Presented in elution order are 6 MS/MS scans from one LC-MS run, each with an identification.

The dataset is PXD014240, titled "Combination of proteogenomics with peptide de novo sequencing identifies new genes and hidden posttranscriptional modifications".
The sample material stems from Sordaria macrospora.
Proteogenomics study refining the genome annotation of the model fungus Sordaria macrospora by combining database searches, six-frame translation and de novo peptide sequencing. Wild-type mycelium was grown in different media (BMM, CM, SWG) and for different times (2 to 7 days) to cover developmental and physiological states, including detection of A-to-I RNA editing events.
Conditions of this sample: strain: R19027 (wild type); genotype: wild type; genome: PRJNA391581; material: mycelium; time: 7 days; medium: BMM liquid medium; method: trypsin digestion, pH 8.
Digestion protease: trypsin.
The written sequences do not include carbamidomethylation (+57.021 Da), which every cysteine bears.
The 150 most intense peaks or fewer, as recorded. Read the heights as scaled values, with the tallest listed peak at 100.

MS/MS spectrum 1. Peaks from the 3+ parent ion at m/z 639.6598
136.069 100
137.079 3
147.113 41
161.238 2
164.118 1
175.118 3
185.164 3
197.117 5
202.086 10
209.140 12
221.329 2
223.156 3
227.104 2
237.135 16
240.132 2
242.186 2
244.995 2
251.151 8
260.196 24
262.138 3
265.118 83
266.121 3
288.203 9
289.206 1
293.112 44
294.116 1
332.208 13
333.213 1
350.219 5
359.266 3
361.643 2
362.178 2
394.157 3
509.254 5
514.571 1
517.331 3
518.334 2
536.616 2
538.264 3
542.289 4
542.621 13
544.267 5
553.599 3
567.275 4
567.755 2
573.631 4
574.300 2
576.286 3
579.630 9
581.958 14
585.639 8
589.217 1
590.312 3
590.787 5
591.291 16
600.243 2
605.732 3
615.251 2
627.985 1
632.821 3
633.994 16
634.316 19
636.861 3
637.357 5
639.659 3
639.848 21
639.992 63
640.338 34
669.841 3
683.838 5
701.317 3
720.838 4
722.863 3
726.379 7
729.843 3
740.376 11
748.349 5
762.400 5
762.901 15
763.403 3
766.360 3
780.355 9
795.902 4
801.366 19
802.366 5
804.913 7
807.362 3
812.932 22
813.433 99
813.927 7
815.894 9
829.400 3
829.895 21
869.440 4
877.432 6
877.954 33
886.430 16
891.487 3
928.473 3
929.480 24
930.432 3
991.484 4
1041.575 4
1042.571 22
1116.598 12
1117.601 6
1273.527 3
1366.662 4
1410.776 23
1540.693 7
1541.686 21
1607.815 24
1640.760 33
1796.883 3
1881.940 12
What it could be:
1. YETNHRPEMNKGTVIK - almost certain
Modifications: none
Formula: C82H133N25O26S
Share of listed intensity explained: 32%
Protein: aspartyl aminopeptidase (SMACR_08078, A0A8S8ZSI8)
Residues whose order the peaks leave open: Y1-E2, N4-H5, P7-K11, G12-T13
Identified fragments: 147.113 [y1+] | 242.186 [y2-H2O+] | 260.196 [y2+] | 265.118 [a2+] | 266.121 [a2+ isotope] | 293.112 [b2+] | 294.116 [b2+ isotope] | 359.266 [y3+] | 394.157 [b3+] | 509.254 [internal TNHR] | 517.331 [y5+] | 518.334 [y5+ isotope] | 542.289 [y14+++] | 633.994 [prec-NH3+++] | 636.861 [y11++] | 639.659 [prec+++] | 762.400 [y13++] | 801.366 [b6+] | 802.366 [b6+ isotope] | 812.932 [y14++] | 829.400 [b14++] | 877.432 [b15-NH3++] | 1116.598 [y10+] | 1117.601 [y10+ isotope] | 1540.693 [b13-H2O+] | 1541.686 [b13-NH3+] | 1607.815 [y14-NH3+] | 1640.760 [b14-NH3+]

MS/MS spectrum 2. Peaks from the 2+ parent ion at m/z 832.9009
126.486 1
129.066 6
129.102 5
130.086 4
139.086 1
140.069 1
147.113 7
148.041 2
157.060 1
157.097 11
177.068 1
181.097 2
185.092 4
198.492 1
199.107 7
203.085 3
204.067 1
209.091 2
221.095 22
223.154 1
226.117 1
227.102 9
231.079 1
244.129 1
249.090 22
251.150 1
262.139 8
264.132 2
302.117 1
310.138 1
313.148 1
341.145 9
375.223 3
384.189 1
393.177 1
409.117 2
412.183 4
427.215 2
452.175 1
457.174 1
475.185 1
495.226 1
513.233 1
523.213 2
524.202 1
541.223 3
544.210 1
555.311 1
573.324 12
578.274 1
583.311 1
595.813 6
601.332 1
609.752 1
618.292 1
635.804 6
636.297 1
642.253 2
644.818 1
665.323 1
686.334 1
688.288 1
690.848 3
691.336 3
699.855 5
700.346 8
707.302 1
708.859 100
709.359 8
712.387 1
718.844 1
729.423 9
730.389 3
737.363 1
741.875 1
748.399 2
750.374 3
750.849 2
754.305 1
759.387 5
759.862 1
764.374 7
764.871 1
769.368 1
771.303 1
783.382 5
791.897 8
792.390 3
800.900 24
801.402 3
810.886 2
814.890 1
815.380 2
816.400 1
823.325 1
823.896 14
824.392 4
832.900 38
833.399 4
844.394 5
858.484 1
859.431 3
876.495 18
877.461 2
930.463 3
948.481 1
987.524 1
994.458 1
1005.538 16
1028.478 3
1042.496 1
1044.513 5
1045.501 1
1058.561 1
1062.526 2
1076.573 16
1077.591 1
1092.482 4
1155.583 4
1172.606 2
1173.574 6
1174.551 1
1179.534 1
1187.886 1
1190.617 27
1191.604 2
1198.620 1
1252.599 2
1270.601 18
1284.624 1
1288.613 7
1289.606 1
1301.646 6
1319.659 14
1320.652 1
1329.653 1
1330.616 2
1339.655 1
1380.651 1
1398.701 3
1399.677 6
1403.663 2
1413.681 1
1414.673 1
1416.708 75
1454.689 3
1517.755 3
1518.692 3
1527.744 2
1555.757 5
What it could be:
1. M[Oxidation]TPENAEFRPTLDK - almost certain
Modifications: oxidation on M1
Formula: C71H113N19O25S
Share of listed intensity explained: 76%
Protein: Hemerythrin-like domain-containing protein (SMACR_07679, A0A8S8ZVJ3)
Residues whose order the peaks leave open: P10-T11
Identified fragments: 129.102 [y1-H2O+] | 130.086 [y1-NH3+] | 147.113 [y1+] | 181.097 [internal TP-H2O] | 185.092 [b2-CH4SO+] | 199.107 [internal TP] | 209.091 [internal PE-H2O] | 221.095 [a2+] | 227.102 [internal PE] | 231.079 [b2-H2O+] | 244.129 [y2-H2O+] | 249.090 [b2+] | 262.139 [y2+] | 341.145 [internal PEN] | 375.223 [y3+] | 412.183 [internal PENA] | 427.215 [internal PTLD] | 457.174 [b4-H2O+] | 475.185 [b4+] | 541.223 [internal PENAE] | 555.311 [y5-H2O+] | 573.324 [y5+] | 595.813 [y10++] | 642.253 [b6-H2O+] | 688.288 [internal PENAEF] | 699.855 [y12-H2O++] | 700.346 [y12-NH3++] | 708.859 [y12++] | 709.359 [y12++ isotope] | 729.423 [y6+] | 750.374 [y13-H2O++] | 750.849 [b13-H2O++] | 759.387 [y13++] | 771.303 [b7-H2O+] | 800.900 [prec-CH4SO++] | 801.402 [prec-CH4SO++ isotope] | 823.896 [prec-H2O++] | 824.392 [prec-H2O++ isotope] | 832.900 [prec++] | 833.399 [prec++ isotope] | 858.484 [y7-H2O+] | 876.495 [y7+] | 987.524 [y8-H2O+] | 1005.538 [y8+] | 1028.478 [b9-CH4SO+] | 1058.561 [y9-H2O+] | 1076.573 [y9+] | 1092.482 [b9+] | 1172.606 [y10-H2O+] | 1190.617 [y10+] | 1301.646 [y11-H2O+] | 1319.659 [y11+] | 1320.652 [y11+ isotope] | 1339.655 [b12-CH4SO+] | 1398.701 [y12-H2O+] | 1399.677 [y12-NH3+] | 1403.663 [b12+] | 1416.708 [y12+] | 1454.689 [b13-CH4SO+] | 1517.755 [y13+] | 1518.692 [b13+]

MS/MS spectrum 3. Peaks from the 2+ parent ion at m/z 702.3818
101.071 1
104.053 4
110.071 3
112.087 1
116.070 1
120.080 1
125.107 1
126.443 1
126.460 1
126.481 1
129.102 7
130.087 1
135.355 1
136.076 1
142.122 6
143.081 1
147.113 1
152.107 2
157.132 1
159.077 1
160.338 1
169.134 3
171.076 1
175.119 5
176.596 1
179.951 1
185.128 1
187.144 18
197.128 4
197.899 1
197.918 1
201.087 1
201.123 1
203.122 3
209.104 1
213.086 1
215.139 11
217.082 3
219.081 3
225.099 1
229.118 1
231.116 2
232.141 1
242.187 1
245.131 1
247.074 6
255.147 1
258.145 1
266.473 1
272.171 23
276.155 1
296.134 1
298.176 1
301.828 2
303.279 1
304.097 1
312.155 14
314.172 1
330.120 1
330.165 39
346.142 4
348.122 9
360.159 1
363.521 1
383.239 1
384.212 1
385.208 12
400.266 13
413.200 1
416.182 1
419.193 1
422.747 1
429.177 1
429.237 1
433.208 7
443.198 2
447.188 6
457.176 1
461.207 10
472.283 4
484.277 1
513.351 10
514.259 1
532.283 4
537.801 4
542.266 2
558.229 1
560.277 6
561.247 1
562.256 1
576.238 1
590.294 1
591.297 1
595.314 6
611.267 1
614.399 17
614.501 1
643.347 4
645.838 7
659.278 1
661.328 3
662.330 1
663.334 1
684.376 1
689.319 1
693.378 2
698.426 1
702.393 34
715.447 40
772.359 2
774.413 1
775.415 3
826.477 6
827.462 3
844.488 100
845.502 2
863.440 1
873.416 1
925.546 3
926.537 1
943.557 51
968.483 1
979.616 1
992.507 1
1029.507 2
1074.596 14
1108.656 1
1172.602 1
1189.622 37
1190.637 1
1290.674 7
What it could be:
1. LTDMVETTLKPR - almost certain
Modifications: none
Formula: C60H106N16O20S
Share of listed intensity explained: 79%
Protein: Uncharacterized protein (SMACR_12071, A0A8S8ZY69)
Residues whose order the peaks leave open: none
Identified fragments: 104.053 [imm M] | 112.087 [imm R-NH3] | 175.119 [y1+] | 187.144 [a2+] | 197.128 [b2-H2O+] | 201.123 [internal VE-CO] | 203.122 [internal MV-CO] | 215.139 [b2+] | 217.082 [internal TD] | 219.081 [internal DM-CO] | 229.118 [internal VE] | 231.116 [internal MV] | 242.187 [internal LK] | 247.074 [internal DM] | 255.147 [y2-NH3+] | 272.171 [y2+] | 312.155 [b3-H2O+] | 330.165 [b3+] | 346.142 [internal DMV] | 348.122 [internal TDM] | 360.159 [internal MVE] | 383.239 [y3-NH3+] | 400.266 [y3+] | 422.747 [y7++] | 433.208 [a4+] | 443.198 [b4-H2O+] | 447.188 [internal TDMV] | 461.207 [b4+] | 472.283 [y8++] | 513.351 [y4+] | 532.283 [a5+] | 537.801 [y9++] | 542.266 [b5-H2O+] | 560.277 [b5+] | 595.314 [y10++] | 614.399 [y5+] | 645.838 [y11++] | 689.319 [b6+] | 693.378 [prec-H2O++] | 715.447 [y6+] | 772.359 [b7-H2O+] | 826.477 [y7-H2O+] | 827.462 [y7-NH3+] | 844.488 [y7+] | 925.546 [y8-H2O+] | 926.537 [y8-NH3+] | 943.557 [y8+] | 1074.596 [y9+] | 1172.602 [y10-NH3+] | 1189.622 [y10+] | 1290.674 [y11+]

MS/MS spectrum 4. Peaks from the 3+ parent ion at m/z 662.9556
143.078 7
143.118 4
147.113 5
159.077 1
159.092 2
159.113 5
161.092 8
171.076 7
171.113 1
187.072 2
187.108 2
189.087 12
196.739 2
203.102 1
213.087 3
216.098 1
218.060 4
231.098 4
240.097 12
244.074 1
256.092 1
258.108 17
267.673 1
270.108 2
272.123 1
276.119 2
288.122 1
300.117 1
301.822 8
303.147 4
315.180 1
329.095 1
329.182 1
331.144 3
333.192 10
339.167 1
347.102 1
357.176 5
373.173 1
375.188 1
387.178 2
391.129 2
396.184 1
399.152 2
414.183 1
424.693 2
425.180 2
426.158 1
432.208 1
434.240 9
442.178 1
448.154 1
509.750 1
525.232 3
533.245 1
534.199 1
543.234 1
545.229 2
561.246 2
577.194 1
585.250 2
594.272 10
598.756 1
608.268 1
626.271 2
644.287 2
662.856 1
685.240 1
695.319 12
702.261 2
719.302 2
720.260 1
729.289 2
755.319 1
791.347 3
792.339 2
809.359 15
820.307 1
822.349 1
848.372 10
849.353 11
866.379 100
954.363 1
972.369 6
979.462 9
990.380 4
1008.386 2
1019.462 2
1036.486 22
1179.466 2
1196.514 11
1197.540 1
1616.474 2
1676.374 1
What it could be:
1. STSVGETECGIGNTCTWK - almost certain
Modifications: only the fixed ones
Formula: C80H127N23O32S2
Share of listed intensity explained: 78%
Protein: Protein transport protein SEC23 (SMACR_04008, A0A8S8ZPE0)
Residues whose order the peaks leave open: S1-T2, T7-E8
Identified fragments: 143.118 [internal GI-CO] | 147.113 [y1+] | 159.077 [internal GE-CO] | 159.092 [imm W] | 159.113 [internal SV-CO] | 161.092 [a2+] | 171.076 [b2-H2O+] | 171.113 [internal GI] | 187.072 [internal GE] | 187.108 [internal SV] | 189.087 [b2+] | 203.102 [internal ET-CO] | 213.087 [internal ET-H2O] | 216.098 [internal NT] | 218.060 [internal CG] | 231.098 [internal ET] | 258.108 [b3-H2O+] | 276.119 [b3+] | 315.180 [y2-H2O+] | 331.144 [internal CGI] | 333.192 [y2+] | 347.102 [internal ECG] | 357.176 [b4-H2O+] | 373.173 [internal SVGE] | 375.188 [b4+] | 391.129 [internal TEC] | 396.184 [y6-H2O++] | 424.693 [y7-H2O++] | 425.180 [y7-NH3++] | 432.208 [b5+] | 434.240 [y3+] | 543.234 [b6-H2O+] | 561.246 [b6+] | 594.272 [y4+] | 598.756 [y10++] | 644.287 [b7-H2O+] | 695.319 [y5+] | 791.347 [b8+] | 792.339 [y6-NH3+] | 809.359 [y6+] | 848.372 [y7-H2O+] | 849.353 [y7-NH3+] | 866.379 [y7+] | 979.462 [y8+] | 990.380 [b10-H2O+] | 1008.386 [b10+] | 1019.462 [y9-NH3+] | 1036.486 [y9+] | 1196.514 [y10+]

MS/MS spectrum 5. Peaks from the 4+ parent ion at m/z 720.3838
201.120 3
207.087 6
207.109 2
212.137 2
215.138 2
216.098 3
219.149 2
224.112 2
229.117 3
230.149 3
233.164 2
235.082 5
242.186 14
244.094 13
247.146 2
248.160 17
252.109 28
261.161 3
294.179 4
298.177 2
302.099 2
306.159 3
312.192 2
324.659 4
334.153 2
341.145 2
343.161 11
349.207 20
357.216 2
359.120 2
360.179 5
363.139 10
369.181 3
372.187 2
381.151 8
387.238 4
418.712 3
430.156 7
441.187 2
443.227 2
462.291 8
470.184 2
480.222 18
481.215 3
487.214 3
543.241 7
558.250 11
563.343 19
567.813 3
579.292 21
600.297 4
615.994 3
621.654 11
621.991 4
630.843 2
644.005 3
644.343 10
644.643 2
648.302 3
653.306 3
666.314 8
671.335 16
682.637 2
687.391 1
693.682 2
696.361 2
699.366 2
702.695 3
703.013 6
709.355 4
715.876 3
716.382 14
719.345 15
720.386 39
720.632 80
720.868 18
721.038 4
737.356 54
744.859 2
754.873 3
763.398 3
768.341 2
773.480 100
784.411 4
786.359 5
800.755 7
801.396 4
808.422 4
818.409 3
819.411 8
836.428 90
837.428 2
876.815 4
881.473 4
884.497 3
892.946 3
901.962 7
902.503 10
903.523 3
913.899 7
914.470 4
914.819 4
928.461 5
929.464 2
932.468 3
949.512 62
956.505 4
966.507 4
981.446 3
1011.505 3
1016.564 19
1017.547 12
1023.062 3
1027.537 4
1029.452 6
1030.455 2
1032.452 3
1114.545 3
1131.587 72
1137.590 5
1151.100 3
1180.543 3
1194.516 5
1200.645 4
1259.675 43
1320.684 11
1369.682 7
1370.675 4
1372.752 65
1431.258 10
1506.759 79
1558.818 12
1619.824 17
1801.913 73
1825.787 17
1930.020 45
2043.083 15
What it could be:
1. HNEVVSAVIKGADADIKDNEPITLTTK - almost certain
Modifications: none
Formula: C124H208N34O44
Share of listed intensity explained: 78%
Protein: Coatomer subunit beta' (SMACR_03013, A0A8S8ZFS9)
Residues whose order the peaks leave open: A12-D13, P21-I22, T26-K27
Identified fragments: 215.138 [internal IT] | 216.098 [internal NE-CO] | 224.112 [a2+] | 229.117 [internal EV] | 230.149 [y2-H2O+] | 235.082 [b2-NH3+] | 242.186 [internal IK] | 244.094 [internal NE] | 248.160 [y2+] | 252.109 [b2+] | 294.179 [internal PIT-H2O] | 302.099 [internal DAD] | 312.192 [internal PIT] | 324.659 [b6-H2O++] | 341.145 [internal NEP] | 343.161 [internal NEV] | 349.207 [y3+] | 359.120 [internal DNE] | 360.179 [b7-H2O++] | 363.139 [b3-H2O+] | 369.181 [b7++] | 372.187 [internal KGAD] | 381.151 [b3+] | 387.238 [y7++] | 418.712 [b8++] | 462.291 [y4+] | 480.222 [b4+] | 487.214 [internal KDNE] | 563.343 [y5+] | 567.813 [b11++] | 579.292 [b5+] | 621.654 [b18+++] | 621.991 [b18+++ isotope] | 644.005 [y18+++] | 648.302 [b6-H2O+] | 666.314 [b6+] | 696.361 [b14++] | 702.695 [b20+++] | 715.876 [prec-H2O++++] | 720.386 [prec++++] | 720.632 [prec++++ isotope] | 737.356 [b7+] | 744.859 [b15-H2O++] | 773.480 [y7+] | 818.409 [b8-H2O+] | 819.411 [b8-NH3+] | 836.428 [b8+] | 837.428 [b8+ isotope] | 884.497 [y8-H2O+] | 892.946 [y17-NH3++] | 902.503 [y8+] | 914.470 [y26+++] | 932.468 [b9-NH3+] | 949.512 [b9+] | 956.505 [y18-H2O++] | 1016.564 [y9+] | 1114.545 [y10-NH3+] | 1131.587 [y10+] | 1259.675 [y11+] | 1320.684 [b13+] | 1372.752 [y12+] | 1506.759 [b15+] | 1558.818 [y14+] | 1619.824 [b16+] | 1801.913 [y17+] | 1930.020 [y18+] | 2043.083 [y19+]

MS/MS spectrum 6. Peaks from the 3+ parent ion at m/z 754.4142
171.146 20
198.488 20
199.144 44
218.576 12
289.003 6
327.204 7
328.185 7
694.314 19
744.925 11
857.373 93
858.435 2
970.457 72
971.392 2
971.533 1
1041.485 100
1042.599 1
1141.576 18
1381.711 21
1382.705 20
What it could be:
1. VVVEPSAVVGLAVALYNEEFR - highly likely
Modifications: none
Formula: C104H165N25O31
Share of listed intensity explained: 85%
Protein: Tryptophan synthase beta chain-like PALP domain-containing protein (SMACR_03112, A0A8S8ZWL8)
Residues whose order the peaks leave open: V3-V9, G10-V13, N17-R21
Identified fragments: 171.146 [a2+] | 199.144 [b2+] | 327.204 [internal AVVG] | 328.185 [internal VVE] | 694.314 [y5+] | 857.373 [y6+] | 970.457 [y7+] | 1041.485 [y8+] | 1381.711 [y12+] | 1382.705 [y12+ isotope]